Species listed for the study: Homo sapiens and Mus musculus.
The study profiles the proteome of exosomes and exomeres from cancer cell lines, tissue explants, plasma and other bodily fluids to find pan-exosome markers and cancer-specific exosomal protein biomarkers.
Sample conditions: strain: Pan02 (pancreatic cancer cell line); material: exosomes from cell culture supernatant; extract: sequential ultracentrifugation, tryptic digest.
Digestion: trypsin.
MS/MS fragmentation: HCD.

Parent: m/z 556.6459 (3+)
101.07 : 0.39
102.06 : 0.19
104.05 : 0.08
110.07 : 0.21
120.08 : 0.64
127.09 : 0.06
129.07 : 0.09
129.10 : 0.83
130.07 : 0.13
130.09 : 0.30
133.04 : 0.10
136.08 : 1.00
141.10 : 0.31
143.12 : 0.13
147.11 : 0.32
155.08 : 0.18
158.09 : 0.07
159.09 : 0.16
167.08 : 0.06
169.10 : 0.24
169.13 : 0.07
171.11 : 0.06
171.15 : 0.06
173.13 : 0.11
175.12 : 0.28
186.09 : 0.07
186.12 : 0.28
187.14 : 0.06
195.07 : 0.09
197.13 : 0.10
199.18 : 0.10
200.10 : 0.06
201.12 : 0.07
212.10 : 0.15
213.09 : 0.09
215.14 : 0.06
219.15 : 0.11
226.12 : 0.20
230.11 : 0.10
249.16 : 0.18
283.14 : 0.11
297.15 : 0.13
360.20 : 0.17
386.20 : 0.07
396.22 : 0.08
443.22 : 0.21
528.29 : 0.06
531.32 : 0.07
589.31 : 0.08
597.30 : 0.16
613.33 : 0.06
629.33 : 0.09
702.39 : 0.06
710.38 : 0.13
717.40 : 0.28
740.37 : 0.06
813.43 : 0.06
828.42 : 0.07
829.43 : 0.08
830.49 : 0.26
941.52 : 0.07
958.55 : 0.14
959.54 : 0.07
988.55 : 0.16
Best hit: [Carbamidomethyl]-AGKEPGLQIWRVEK (confidence 70%); alternatively AGK[Carbamidomethyl]EPGLQIWRVEK (confidence 10%); alternatively anything else (confidence 20%)
Same sequence; the site is what is uncertain.
Assignments, taking the likeliest candidate:
* 101.07 = a1
* 102.06 = immonium E
* 129.07 = b1
* 129.10 = y1-H2O
* 130.09 = y1-NH3
* 147.11 = y1
* 158.09 = a2
* 159.09 = immonium W
* 186.09 = b2
* 297.15 = b3-NH3
* 396.22 = PGLQ internal
* 443.22 = b4
* 531.32 = y4
* 597.30 = b6
* 710.38 = b7
* 717.40 = y5
* 830.49 = y6
* 941.52 = y7-NH3
* 958.55 = y7